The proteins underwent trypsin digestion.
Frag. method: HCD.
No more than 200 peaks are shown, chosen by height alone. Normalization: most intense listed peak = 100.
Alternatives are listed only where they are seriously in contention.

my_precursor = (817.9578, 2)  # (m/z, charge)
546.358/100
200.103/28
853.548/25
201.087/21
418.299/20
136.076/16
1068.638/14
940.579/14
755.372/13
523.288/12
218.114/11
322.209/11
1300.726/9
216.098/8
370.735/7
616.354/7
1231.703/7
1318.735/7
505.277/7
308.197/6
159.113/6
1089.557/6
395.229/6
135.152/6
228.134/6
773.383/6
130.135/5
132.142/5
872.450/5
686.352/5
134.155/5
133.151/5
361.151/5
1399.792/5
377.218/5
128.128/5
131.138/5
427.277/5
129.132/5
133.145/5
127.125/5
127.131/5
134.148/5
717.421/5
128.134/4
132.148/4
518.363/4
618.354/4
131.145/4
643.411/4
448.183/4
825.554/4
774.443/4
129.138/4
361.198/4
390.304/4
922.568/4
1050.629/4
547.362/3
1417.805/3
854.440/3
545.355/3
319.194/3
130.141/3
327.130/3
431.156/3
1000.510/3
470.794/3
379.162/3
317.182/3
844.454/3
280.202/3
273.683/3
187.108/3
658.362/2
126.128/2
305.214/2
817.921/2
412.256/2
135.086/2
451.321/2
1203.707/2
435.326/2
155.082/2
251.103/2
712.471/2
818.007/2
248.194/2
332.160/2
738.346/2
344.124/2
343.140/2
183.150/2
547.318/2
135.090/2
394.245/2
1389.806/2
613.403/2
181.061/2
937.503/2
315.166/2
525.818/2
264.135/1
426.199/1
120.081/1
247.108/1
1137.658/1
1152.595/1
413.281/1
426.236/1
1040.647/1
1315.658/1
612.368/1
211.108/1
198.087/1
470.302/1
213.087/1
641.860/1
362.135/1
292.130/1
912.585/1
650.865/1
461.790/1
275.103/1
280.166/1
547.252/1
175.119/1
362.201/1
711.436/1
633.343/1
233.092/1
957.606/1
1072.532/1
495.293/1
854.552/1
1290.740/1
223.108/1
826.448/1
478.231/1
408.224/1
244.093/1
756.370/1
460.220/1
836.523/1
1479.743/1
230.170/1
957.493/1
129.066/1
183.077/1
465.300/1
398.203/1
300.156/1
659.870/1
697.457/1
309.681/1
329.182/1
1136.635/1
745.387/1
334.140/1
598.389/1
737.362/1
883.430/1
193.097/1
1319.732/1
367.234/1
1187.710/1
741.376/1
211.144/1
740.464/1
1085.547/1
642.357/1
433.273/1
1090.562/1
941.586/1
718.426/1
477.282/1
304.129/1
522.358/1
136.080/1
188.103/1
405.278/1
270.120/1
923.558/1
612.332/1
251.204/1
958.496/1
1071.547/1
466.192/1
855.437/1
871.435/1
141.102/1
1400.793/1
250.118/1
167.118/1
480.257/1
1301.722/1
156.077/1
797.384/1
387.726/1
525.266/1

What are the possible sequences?
(tmtpro)-LQPPLSQYSVQA
ID confidence: 99%

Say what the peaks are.
y2 at 218.11, y3 at 317.18, y10 at 1089.56, b1 at 418.30, b2 at 546.36, b3 at 643.41, b4 at 740.46, b5 at 853.55, b6 at 940.58, b7 at 1068.64, b8 at 1231.70, b9 at 1318.74, b10 at 1417.81, y2-18 at 200.10, y2-17 at 201.09, y3-17 at 300.16, y10-18 at 1071.55, y10-17 at 1072.53, b5-17 at 836.52, b6-18 at 922.57, b6-17 at 923.56, b7-18 at 1050.63, b9-18 at 1300.73, b10-18 at 1399.79, a1 at 390.30, a2 at 518.36, a4 at 712.47, a5 at 825.55, a6 at 912.59, a7 at 1040.65, a8 at 1203.71, a9 at 1290.74, a10 at 1389.81, SV-28 internal at 159.11, PL-28 internal at 183.15, SV internal at 187.11, SQ-28 internal at 188.10, SQ-18 internal at 198.09, PL internal at 211.14, SQ internal at 216.10, YS-28 internal at 223.11, VQ internal at 228.13, YS-18 internal at 233.09, YS internal at 251.10, QY-28 internal at 264.14, QY internal at 292.13, PPL internal at 308.20, SVQ internal at 315.17, LSQ internal at 329.18, SQY-18 internal at 361.15, SQY internal at 379.16, PPLS internal at 395.23, PLSQ internal at 426.24, SQYS internal at 466.19, QYSV internal at 478.23, PPLSQ internal at 523.29, PPLSQY internal at 686.35, Imm-Y at 136.08, intact tag at 305.21, reporter ion at 126.13, reporter ion at 127.13, reporter ion at 127.13, reporter ion at 128.13, reporter ion at 128.13, reporter ion at 129.13, reporter ion at 129.14, reporter ion at 130.14, reporter ion at 130.14, reporter ion at 131.14, reporter ion at 131.15, reporter ion at 132.14, reporter ion at 132.15, reporter ion at 133.15, reporter ion at 133.15, reporter ion at 134.15, reporter ion at 134.16, reporter ion at 135.15, b2+i at 547.36, b5+i at 854.55, b6+i at 941.59, y10+i at 1090.56, b9-18+i at 1301.72, b9+i at 1319.73, b10-18+i at 1400.79

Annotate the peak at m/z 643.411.
The peak at m/z 643.411 is b3: the first 3 residues (LQP), charge 1+.

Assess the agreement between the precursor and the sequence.
m/z calculated: 817.9573. Resulting error: +0.6 ppm.